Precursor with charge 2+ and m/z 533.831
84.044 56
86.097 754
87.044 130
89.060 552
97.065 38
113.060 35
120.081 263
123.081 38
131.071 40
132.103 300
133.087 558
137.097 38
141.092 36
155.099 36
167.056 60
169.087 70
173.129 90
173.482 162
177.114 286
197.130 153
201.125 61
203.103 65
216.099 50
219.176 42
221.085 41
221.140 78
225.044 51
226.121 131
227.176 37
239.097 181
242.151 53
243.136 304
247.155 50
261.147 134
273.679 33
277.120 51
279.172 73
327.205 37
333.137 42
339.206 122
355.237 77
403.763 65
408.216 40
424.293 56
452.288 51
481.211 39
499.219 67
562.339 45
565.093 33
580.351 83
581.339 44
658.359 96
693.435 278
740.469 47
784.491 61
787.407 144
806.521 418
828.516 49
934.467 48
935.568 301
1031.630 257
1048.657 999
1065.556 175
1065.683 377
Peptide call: QLLPQLIEI
How sure: 0.80
Other possibilities: QIIQPLLEL 0.10
The fragments do not clearly separate these candidates.
Neutral mass: 1065.647 Da
Annotation, taking the likeliest candidate:
84.04: Imm-E-H2O
86.10: Imm-L/I
132.10: y1
242.15: b2
243.14: y2-H2O
261.15: y2
339.21: internal LPQ
355.24: b3
424.29: a4
452.29: b4
562.34: b5-H2O
580.35: b5
693.44: b6
806.52: b7
935.57: b8

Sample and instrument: organism=Homo sapiens. Sample conditions: run type: fraction series; strain: SK-N-MC expressing HLA-A*02:01; material: cells; health: Ewing sarcoma; treatment: untreated; extract: HLA class I peptides (bb7.2 immunoprecipitation); fraction: 3. Enzyme: none (no digestion step). Acquisition instrument: Orbitrap Fusion.